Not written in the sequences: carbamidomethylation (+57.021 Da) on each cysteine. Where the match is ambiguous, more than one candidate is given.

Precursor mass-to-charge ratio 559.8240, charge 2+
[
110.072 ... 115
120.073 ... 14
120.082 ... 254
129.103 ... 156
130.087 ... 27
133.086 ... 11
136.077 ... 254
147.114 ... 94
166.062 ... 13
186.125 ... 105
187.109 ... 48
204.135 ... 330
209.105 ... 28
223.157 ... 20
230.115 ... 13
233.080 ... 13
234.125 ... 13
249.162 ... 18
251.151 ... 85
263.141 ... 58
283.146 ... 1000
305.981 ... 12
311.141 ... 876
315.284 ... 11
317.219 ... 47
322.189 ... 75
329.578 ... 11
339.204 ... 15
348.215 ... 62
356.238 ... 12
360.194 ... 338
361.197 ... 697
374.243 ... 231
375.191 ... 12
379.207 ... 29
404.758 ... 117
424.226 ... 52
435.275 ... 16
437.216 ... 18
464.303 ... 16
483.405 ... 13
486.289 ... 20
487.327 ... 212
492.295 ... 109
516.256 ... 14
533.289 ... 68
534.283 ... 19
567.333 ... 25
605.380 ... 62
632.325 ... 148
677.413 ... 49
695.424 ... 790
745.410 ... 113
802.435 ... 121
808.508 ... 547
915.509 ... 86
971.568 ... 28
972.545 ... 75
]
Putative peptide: FYIHAIGIGK
Match confidence: 99%
Could also be: nothing close
Modifications: none
Formula: C55H83N13O12
Theoretical neutral mass: 1117.6284 Da
Error: +4.5 ppm
Cleavages seen: 8 of 9
Protein: Serine protease FAM111A (FAM111A, Q96PZ2)
Position in protein: 184-193
Species: Homo sapiens
Observed mass: 1117.633 Da
Order not fixed by the main ion series: H4-A5
Labelled peaks:
[
110.072 ... 115 "immonium H"
120.073 ... 14 "unassigned"
120.082 ... 254 "immonium F"
129.103 ... 156 "y1-H2O+"
130.087 ... 27 "y1-NH3+"
133.086 ... 11 "unassigned"
136.077 ... 254 "immonium Y"
147.114 ... 94 "y1+"
166.062 ... 13 "unassigned"
186.125 ... 105 "y2-H2O+"
187.109 ... 48 "y2-NH3+"
204.135 ... 330 "y2+"
209.105 ... 28 "internal-HA"
223.157 ... 20 "internal-IH-CO"
230.115 ... 13 "unassigned"
233.080 ... 13 "unassigned"
234.125 ... 13 "unassigned"
249.162 ... 18 "unassigned"
251.151 ... 85 "internal-IH"
263.141 ... 58 "unassigned"
283.146 ... 1000 "a2+"
305.981 ... 12 "unassigned"
311.141 ... 876 "b2+"
315.284 ... 11 "unassigned"
317.219 ... 47 "y3+"
322.189 ... 75 "internal-IHA"
329.578 ... 11 "unassigned"
339.204 ... 15 "unassigned"
348.215 ... 62 "y7++"
356.238 ... 12 "unassigned"
360.194 ... 338 "unassigned"
361.197 ... 697 "unassigned"
374.243 ... 231 "y4+"
375.191 ... 12 "unassigned"
379.207 ... 29 "unassigned"
404.758 ... 117 "y8++"
424.226 ... 52 "b3+"
435.275 ... 16 "internal-IHAI"
437.216 ... 18 "unassigned"
464.303 ... 16 "unassigned"
483.405 ... 13 "unassigned"
486.289 ... 20 "y9++"
487.327 ... 212 "y5+"
492.295 ... 109 "unassigned"
516.256 ... 14 "unassigned"
533.289 ... 68 "unassigned"
534.283 ... 19 "unassigned"
567.333 ... 25 "unassigned"
605.380 ... 62 "unassigned"
632.325 ... 148 "b5+"
677.413 ... 49 "unassigned"
695.424 ... 790 "y7+"
745.410 ... 113 "b6+"
802.435 ... 121 "b7+"
808.508 ... 547 "y8+"
915.509 ... 86 "b8+"
971.568 ... 28 "y9+"
972.545 ... 75 "b9+"
]

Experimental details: Sample origin: Homo sapiens. The protein sample was treated with trypsin for digestion. Peptides were fragmented with HCD.